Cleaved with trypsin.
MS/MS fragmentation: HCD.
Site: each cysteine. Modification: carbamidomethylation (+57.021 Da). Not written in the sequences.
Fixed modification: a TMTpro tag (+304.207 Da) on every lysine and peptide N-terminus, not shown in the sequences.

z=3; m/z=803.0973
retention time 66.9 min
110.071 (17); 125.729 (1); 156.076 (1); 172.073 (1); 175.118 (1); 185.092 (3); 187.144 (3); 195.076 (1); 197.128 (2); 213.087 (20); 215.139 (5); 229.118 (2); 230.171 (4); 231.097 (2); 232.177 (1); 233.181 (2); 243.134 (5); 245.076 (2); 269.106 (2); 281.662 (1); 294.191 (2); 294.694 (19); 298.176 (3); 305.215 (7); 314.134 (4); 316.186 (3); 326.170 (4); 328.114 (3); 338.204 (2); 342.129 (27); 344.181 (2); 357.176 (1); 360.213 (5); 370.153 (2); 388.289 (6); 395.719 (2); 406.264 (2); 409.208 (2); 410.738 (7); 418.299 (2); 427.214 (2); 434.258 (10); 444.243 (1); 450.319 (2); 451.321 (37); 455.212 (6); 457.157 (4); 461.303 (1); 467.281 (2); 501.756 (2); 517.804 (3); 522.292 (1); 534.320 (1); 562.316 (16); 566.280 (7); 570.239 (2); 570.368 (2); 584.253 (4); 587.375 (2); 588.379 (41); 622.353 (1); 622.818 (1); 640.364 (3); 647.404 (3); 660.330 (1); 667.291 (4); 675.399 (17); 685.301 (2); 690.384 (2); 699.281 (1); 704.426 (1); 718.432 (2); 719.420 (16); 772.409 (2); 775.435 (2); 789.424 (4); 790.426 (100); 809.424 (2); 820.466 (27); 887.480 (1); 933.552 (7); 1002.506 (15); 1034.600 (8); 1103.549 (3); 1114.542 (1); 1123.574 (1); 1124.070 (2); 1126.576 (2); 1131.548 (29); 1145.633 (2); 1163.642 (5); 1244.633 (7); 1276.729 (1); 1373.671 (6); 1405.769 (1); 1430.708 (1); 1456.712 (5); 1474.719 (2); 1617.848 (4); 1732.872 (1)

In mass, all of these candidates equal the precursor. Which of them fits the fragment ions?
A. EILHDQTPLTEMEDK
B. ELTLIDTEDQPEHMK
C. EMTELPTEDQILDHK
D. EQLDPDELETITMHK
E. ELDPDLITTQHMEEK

Option D.

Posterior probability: 0.99
Peak assignments:
- imm H, 110.071
- DP-CO internal, 185.092
- TI-CO internal, 187.144
- TI-H2O internal, 197.128
- DP internal, 213.087
- TI internal, 215.139
- LD internal, 229.118
- ET internal, 231.097
- EL internal, 243.134
- DE internal, 245.076
- MH internal, 269.106
- y(2)++, 294.694
- TIT-H2O internal, 298.176
- intact tag, 305.215
- TIT internal, 316.186
- LDP internal, 326.170
- DPD internal, 328.114
- PDE internal, 342.129
- LET internal, 344.181
- QLD internal, 357.176
- y(3)++, 360.213
- TMH internal, 370.153
- a(1), 406.264
- y(4)++, 410.738
- b(1), 434.258
- y(1), 451.321
- PDEL internal, 455.212
- DPDE internal, 457.157
- y(5)++, 467.281
- y(6)++, 517.804
- a(2), 534.320
- b(2), 562.316
- y(2)-H2O, 570.368
- PDELE internal, 584.253
- y(2), 588.379
- a(3), 647.404
- b(3), 675.399
- PDELET internal, 685.301
- y(3), 719.420
- b(4)-H2O, 772.409
- b(4), 790.426
- y(11)++, 809.424
- y(4), 820.466
- b(5), 887.480
- y(5), 933.552
- b(6), 1002.506
- y(6), 1034.600
- a(7), 1103.549
- b(7), 1131.548
- y(7)-H2O, 1145.633
- y(7), 1163.642
- b(8), 1244.633
- y(8), 1276.729
- b(9), 1373.671
- y(9), 1405.769
- b(10)-H2O, 1456.712
- b(10), 1474.719
- y(11), 1617.848
- y(12), 1732.872